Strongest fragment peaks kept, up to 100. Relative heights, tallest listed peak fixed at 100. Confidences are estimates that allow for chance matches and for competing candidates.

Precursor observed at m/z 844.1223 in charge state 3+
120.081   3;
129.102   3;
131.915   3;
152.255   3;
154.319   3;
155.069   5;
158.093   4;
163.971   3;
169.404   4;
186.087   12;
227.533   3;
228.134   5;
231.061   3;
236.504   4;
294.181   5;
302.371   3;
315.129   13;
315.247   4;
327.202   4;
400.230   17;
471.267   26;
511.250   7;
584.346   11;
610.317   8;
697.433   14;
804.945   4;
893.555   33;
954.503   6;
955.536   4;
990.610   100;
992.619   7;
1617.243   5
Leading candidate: NAELTVLNVLDDDQPPVLIAPQR
Confidence in the match: 90%
Calculated mass: 2529.3439 Da; Precursor mass error: +0.5 ppm; Bond coverage: 8 of 22
Fragment annotation: y9+ 990.610; y8+ 893.555; y4+ 471.267; y3+ 400.230; y6+ 697.433; b3+ 315.129; b2+ 186.087; y5+ 584.346; b6-H2O+ 610.317; b5-H2O+ 511.250; internal-LN 228.134; internal-PPV 294.181; internal-VLN 327.202; a2+ 158.093; internal-DD 231.061

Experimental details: Proteins were subjected to digestion with trypsin. Spectrometer: Orbitrap Fusion. Fragment peaks have been charge-reduced to 1+ wherever their charge could be determined.